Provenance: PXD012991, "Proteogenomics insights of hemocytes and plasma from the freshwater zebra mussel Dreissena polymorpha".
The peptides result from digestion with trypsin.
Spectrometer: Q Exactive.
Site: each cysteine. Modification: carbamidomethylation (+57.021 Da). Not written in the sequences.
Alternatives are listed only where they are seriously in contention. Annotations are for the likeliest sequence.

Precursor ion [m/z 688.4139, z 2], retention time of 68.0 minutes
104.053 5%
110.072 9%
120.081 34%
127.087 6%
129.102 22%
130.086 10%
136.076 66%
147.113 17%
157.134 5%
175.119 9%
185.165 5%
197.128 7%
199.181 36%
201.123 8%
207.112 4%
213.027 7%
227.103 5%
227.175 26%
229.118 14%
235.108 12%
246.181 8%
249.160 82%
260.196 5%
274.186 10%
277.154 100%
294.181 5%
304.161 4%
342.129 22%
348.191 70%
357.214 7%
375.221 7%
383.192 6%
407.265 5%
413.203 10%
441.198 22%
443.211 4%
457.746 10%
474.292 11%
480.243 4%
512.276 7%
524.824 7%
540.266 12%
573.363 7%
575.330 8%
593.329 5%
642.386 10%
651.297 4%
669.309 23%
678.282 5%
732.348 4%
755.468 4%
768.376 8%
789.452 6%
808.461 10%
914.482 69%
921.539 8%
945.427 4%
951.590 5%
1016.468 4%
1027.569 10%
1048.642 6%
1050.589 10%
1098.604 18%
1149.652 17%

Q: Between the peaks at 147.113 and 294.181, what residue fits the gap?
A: Gap of 147.068 observed, consistent with residue mass 147.068 for phenylalanine (F).

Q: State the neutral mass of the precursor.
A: Neutral mass: 1374.813 Da; formula: (m/z − 1.00728) × 2.

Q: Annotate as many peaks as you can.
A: 147.113 is y1, 294.181 is y2, 480.243 is y4, 593.329 is y5, 808.461 is y7, 921.539 is y8, 1050.589 is y9, 1149.652 is y10, 575.330 is y10++, 227.175 is b2, 129.102 is y1-H2O, 130.086 is y1-NH3, 277.154 is y2-NH3, 348.191 is y3-NH3, 199.181 is a2, 357.214 is int(KLD), 120.081 is Imm-F

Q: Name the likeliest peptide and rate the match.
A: IIVELSKLDAFK, probability 99%
Likely interfering peptide: IYALPEDVVEVK, charge 2, m/z 687.88; its peaks: 246.181 is y2, 375.221 is y3, 474.292 is y4, 573.363 is y5, 914.482 is y8, 1027.569 is y9, 1098.604 is y10